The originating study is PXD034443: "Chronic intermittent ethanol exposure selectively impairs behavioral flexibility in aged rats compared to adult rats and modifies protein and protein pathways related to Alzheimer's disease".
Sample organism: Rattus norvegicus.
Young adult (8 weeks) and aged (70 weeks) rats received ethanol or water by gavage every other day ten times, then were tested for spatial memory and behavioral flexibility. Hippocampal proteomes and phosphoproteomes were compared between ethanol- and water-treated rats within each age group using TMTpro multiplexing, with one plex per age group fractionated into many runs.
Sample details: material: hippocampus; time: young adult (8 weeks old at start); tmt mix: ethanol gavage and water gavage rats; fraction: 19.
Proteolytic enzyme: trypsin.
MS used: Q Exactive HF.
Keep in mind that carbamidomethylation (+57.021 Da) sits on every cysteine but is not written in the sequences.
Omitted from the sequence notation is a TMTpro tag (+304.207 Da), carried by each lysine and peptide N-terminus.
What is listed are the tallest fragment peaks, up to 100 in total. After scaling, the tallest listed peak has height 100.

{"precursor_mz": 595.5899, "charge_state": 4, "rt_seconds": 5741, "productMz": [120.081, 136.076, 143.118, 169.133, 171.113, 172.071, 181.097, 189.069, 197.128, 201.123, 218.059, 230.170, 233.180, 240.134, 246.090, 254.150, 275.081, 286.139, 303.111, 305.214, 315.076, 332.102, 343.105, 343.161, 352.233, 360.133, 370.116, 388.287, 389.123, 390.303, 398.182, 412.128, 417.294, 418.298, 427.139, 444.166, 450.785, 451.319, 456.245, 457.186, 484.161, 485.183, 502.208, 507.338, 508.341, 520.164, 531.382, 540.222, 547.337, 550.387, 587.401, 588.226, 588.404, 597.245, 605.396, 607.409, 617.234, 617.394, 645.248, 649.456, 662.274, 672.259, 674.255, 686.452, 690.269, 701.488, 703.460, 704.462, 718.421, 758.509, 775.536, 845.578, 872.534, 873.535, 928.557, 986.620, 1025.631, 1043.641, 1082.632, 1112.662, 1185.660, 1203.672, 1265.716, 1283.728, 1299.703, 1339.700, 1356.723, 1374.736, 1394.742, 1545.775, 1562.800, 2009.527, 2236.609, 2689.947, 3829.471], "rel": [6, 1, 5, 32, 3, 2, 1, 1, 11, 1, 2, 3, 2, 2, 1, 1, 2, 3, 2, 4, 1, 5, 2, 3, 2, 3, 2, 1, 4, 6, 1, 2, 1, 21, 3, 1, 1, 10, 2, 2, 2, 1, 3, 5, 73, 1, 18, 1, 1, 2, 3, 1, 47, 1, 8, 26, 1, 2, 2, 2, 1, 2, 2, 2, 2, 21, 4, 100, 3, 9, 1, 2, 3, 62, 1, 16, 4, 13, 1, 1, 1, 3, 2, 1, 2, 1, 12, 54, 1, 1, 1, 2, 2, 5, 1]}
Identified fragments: y1 = 451.319 | y2 = 508.341 | y3 = 607.409 | y4 = 704.462 | b1 = 418.298 | b2 = 531.382 | b3 = 588.404 | b4 = 701.488 | b5 = 758.509 | b6 = 873.535 | b7 = 986.620 | b8 = 1043.641 | b9 = 1203.672 | b11 = 1374.736 | b13 = 1562.800 | y4-H2O = 686.452 | b8-H2O = 1025.631 | b9-H2O = 1185.660 | b10-H2O = 1299.703 | b11-H2O = 1356.723 | b13-NH3 = 1545.775 | a1 = 390.303 | internal LG-CO = 143.118 | internal PV-CO = 169.133 | internal LG = 171.113 | internal NG = 172.071 | internal GM = 189.069 | internal PV = 197.128 | internal GC = 218.059 | internal GMG = 246.090 | internal PVG = 254.150 | internal CN = 275.081 | internal LGD = 286.139 | internal NGM = 303.111 | internal GCN = 332.102 | internal GLGD = 343.161 | internal NGMG = 360.133 | internal GCNG = 389.123 | cleaved tag = 305.214
Matches:
1. ILGLGDLGCNGMGIPVGK | 0.99
Formula: C92[13C]14H181N23[15N]4O29S2
Matched intensity: 84%
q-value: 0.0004
Protein: NADP-dependent malic enzyme (Me1, P13697)
Neutral mass: 2378.330 Da
Residues the ladder does not order: N10-G11, M12-G13